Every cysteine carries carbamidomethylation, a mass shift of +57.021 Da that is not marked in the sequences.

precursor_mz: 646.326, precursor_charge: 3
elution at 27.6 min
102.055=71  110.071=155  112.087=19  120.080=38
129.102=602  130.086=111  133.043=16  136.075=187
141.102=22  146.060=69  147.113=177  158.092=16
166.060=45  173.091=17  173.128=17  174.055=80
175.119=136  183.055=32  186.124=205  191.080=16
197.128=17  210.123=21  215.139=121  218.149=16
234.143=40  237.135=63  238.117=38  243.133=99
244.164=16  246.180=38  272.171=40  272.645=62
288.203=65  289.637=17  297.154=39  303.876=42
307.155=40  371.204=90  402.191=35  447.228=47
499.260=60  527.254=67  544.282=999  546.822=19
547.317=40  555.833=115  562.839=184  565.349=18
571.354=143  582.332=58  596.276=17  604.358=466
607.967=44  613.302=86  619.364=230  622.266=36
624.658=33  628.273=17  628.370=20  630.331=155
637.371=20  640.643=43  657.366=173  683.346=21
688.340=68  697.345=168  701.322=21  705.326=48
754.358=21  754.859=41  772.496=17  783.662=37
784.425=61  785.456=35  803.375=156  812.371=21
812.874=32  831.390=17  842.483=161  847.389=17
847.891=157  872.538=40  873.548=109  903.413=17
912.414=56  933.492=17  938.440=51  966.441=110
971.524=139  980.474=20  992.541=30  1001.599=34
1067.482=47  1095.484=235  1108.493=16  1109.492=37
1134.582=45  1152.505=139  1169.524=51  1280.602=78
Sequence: RVDQNW[Trp->Kynurenin]YEGKIPGTNR
Confidence: 90%
PTMs: oxidation to kynurenine on W6
Elemental formula: C83H129N27O27
Calculated mass: 1935.9551 Da
Share of listed intensity explained: 46%
From protein: Sorbin and SH3 domain-containing protein 2 (SORBS2, O94875)
Position in protein: 970-985
Precursor neutral mass: 1935.956 Da
Ions assigned:
immonium E: 102.055
immonium R-NH3: 112.087
b2-NH3^2: 120.080
immonium Y: 136.075
y1-NH3: 158.092
y1: 175.119
int GK: 186.124
y5^2: 272.645
b5^2: 307.155
b3: 371.204
b6^2: 402.191
y4: 447.228
b4: 499.260
y5-NH3: 527.254
y5: 544.282
b5-NH3: 596.276
b5: 613.302
precursor-NH3^3: 640.643
y6: 657.366
b11-H2O^2: 688.340
b11^2: 697.345
y7: 785.456
b6: 803.375
y8: 842.483
a7: 938.440
b7: 966.441
y9: 971.524
a8: 1067.482
b8: 1095.484
y10: 1134.582
b9: 1152.505
b10: 1280.602

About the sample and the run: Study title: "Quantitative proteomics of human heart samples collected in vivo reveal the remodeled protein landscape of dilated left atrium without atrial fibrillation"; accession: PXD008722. The sample originates from Homo sapiens. Sample conditions: material: right atrium biopsy; clinical group: mitral valve regurgitation; fraction: 9. enzyme=trypsin. Mass spectrometer Q Exactive, fragmentation HCD.